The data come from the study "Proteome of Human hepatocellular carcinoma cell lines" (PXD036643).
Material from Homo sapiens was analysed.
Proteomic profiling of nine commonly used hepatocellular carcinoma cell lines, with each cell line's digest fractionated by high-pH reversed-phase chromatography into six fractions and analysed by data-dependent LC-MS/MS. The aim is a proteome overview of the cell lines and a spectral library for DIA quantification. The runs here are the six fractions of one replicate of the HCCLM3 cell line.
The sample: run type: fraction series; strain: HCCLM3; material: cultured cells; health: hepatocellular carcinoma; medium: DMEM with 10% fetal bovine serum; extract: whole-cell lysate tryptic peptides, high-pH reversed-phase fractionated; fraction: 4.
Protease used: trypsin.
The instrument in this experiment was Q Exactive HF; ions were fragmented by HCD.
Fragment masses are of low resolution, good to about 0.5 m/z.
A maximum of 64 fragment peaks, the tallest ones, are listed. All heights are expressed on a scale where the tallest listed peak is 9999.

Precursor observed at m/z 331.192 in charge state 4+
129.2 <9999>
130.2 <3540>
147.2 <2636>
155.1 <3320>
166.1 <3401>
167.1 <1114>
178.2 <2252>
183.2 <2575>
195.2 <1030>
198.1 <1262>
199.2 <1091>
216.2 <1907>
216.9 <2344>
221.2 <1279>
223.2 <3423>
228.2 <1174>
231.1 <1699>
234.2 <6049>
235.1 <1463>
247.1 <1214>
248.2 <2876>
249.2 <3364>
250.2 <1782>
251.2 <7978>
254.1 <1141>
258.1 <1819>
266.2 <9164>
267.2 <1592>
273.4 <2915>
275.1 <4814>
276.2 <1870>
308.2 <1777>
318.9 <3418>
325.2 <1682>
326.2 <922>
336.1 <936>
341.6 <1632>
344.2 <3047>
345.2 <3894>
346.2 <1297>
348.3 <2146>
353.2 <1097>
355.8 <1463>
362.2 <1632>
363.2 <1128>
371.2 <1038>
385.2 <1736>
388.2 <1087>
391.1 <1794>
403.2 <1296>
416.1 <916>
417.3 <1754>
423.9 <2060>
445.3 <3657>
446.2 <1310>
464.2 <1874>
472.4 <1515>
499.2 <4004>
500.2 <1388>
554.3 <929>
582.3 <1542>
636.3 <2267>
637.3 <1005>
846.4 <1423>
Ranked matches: {"LHKPPLHHQSK": 0.99}
Modifications: none | Bond coverage: 7 of 10 | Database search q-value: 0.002 | Species: Homo sapiens | Measured neutral mass: 1320.739 Da
Identified fragments:
129.2 <9999> "y1-H2O"
130.2 <3540> "?"
147.2 <2636> "y1"
155.1 <3320> "?"
166.1 <3401> "?"
167.1 <1114> "?"
178.2 <2252> "?"
183.2 <2575> "?"
195.2 <1030> "?"
198.1 <1262> "?"
199.2 <1091> "?"
216.2 <1907> "y2-H2O"
216.9 <2344> "?"
221.2 <1279> "?"
223.2 <3423> "a2"
228.2 <1174> "?"
231.1 <1699> "?"
234.2 <6049> "y2"
235.1 <1463> "?"
247.1 <1214> "?"
248.2 <2876> "?"
249.2 <3364> "?"
250.2 <1782> "?"
251.2 <7978> "b2"
254.1 <1141> "?"
258.1 <1819> "?"
266.2 <9164> "?"
267.2 <1592> "?"
273.4 <2915> "?"
275.1 <4814> "b7 3+"
276.2 <1870> "?"
308.2 <1777> "?"
318.9 <3418> "y5 2+"
325.2 <1682> "?"
326.2 <922> "?"
336.1 <936> "?"
341.6 <1632> "?"
344.2 <3047> "b6 2+ or y3-H2O"
345.2 <3894> "y3-NH3"
346.2 <1297> "?"
348.3 <2146> "?"
353.2 <1097> "?"
355.8 <1463> "?"
362.2 <1632> "y3"
363.2 <1128> "?"
371.2 <1038> "?"
385.2 <1736> "?"
388.2 <1087> "?"
391.1 <1794> "?"
403.2 <1296> "?"
416.1 <916> "?"
417.3 <1754> "?"
423.9 <2060> "y7 2+"
445.3 <3657> "?"
446.2 <1310> "?"
464.2 <1874> "?"
472.4 <1515> "?"
499.2 <4004> "y4"
500.2 <1388> "y4 isotope"
554.3 <929> "?"
582.3 <1542> "?"
636.3 <2267> "y5"
637.3 <1005> "y5 isotope"
846.4 <1423> "y7"